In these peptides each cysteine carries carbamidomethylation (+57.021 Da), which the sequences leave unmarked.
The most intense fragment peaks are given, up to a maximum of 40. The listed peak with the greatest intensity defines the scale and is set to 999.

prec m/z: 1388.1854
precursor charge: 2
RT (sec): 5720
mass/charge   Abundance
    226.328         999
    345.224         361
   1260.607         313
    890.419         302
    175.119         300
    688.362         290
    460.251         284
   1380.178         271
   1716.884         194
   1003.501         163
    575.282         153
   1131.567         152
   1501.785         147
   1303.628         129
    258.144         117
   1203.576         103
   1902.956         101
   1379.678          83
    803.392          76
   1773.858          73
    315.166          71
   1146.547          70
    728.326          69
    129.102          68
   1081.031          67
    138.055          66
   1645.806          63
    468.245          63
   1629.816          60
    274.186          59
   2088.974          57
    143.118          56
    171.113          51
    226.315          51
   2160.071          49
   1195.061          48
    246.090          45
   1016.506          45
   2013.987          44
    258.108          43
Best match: GISLNMEQWSQLKEQISDIDDAVR 0.99
Modified residues: none
Molecular formula: C118H191N33O42S
Theoretical neutral mass: 2774.3545 Da
Matched intensity: 62%
Bonds covered: 17 of 23
Source protein: Activated RNA polymerase II transcriptional coactivator p15 (Sub1, Q63396)
Neutral mass: 2774.356 Da
Residues whose order the peaks leave open: G1-I2, L4-M6, E7-Q8, S10-Q11, L12-K13
Fragment assignments: a2 143.118; b2 171.113; y1 175.119; NM internal 246.090; EQ internal 258.108; b3 258.144; y2 274.186; SLN internal 315.166; y3 345.224; y4 460.251; b5-NH3 468.245; y5 575.282; y6 688.362; b7-NH3 728.326; y7 803.392; y8 890.419; y9 1003.501; y10 1131.567; y11 1260.607; prec-NH3^2 1379.678; y13 1501.785; y15 1716.884; y16 1902.956; y17-NH3 2013.987; y18 2160.071

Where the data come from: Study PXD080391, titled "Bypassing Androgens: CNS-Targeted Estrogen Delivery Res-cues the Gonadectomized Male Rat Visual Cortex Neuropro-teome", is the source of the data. The biological source of the sample is Rattus norvegicus. Conditions of this sample: strain: Brown Norway; material: visual cortex; treatment: orchiectomy. Cleavage enzyme: trypsin. Mass spectrometer: Orbitrap Exploris 480.